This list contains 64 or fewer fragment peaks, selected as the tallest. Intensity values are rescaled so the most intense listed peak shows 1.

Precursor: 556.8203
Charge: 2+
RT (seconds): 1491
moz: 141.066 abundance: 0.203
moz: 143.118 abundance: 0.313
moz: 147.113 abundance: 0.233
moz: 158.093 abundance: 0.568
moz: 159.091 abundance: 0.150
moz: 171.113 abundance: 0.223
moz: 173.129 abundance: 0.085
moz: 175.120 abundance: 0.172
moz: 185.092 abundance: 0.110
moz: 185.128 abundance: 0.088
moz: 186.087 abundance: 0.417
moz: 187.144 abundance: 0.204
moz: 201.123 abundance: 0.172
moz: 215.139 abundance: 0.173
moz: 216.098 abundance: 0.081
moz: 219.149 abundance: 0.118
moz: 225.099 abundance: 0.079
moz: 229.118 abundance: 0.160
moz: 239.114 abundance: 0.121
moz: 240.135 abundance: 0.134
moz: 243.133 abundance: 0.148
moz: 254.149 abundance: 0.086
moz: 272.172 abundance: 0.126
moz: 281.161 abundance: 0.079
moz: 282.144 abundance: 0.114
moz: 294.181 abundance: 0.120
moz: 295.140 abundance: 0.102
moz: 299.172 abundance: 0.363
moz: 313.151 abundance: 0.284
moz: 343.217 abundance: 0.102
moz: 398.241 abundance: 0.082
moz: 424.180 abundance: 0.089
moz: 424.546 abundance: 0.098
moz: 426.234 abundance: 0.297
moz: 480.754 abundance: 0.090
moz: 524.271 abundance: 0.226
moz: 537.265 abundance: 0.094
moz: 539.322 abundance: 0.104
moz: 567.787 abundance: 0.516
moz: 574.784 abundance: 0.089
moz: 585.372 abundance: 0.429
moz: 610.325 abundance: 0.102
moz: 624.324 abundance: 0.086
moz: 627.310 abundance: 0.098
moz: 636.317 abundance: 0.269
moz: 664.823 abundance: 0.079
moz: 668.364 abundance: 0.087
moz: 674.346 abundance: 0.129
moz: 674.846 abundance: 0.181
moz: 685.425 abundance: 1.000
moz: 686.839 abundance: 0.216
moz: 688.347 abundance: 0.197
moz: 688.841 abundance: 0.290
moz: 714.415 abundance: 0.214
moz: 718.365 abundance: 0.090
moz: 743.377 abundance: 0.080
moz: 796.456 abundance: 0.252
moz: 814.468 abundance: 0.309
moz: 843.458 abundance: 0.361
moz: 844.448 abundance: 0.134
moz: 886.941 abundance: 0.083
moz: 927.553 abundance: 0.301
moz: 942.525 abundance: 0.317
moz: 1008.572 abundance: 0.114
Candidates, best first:
#1 AVVEEPILSR (confidence 0.99)
Monoisotopic mass: 1111.6237 Da | Explained intensity: 21% | Residues whose order the peaks leave open: A1-V2, P6-S9
Assigned peaks: a2 143.12; y1-NH3 158.09; b2 171.11; y1 175.12; y5 585.37; y6 714.42; y7 843.46; y8 942.53

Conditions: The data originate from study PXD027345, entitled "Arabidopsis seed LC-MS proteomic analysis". The origin of the sample is Arabidopsis thaliana. Digestion of the proteins employed trypsin. Acquired on Q Exactive HF with HCD.